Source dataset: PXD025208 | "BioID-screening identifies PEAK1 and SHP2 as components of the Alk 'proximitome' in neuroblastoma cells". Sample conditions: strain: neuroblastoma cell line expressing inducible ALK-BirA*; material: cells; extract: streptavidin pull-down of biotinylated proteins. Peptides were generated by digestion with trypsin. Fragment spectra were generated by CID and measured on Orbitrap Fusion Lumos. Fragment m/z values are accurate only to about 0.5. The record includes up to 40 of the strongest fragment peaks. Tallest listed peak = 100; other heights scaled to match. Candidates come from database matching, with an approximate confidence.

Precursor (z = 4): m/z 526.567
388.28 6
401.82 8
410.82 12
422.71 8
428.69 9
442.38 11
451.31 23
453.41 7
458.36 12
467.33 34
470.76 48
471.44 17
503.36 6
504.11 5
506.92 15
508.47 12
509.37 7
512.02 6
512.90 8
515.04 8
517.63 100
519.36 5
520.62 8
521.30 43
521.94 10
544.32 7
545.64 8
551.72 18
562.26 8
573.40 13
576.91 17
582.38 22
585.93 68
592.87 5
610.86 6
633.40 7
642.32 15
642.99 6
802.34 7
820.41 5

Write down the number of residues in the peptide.
A total of 10 residues.

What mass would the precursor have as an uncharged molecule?
Result 2102.239 Da; calc: (m/z − 1.00728) × 4.

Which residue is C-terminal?
Lysine [K].

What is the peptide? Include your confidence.
EK[+304.2071]EELETGK[+304.2071]K[+304.2071]
Chance of being right: 99%
Competing matches: none in contention

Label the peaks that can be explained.
451.31 -> y(1); 442.38 -> y(2)^2; 470.76 -> y(3)^2; 521.30 -> y(4)^2; 585.93 -> y(5)^2; 642.32 -> y(6)^2; 428.69 -> y(6)^3; 562.26 -> b(2); 820.41 -> b(4); 410.82 -> b(4)^2; 467.33 -> b(5)^2; 582.38 -> b(7)^2; 610.86 -> b(8)^2; 576.91 -> y(5)-H2O^2; 544.32 -> b(2)-H2O; 802.34 -> b(4)-H2O; 458.36 -> b(5)-H2O^2; 573.40 -> b(7)-H2O^2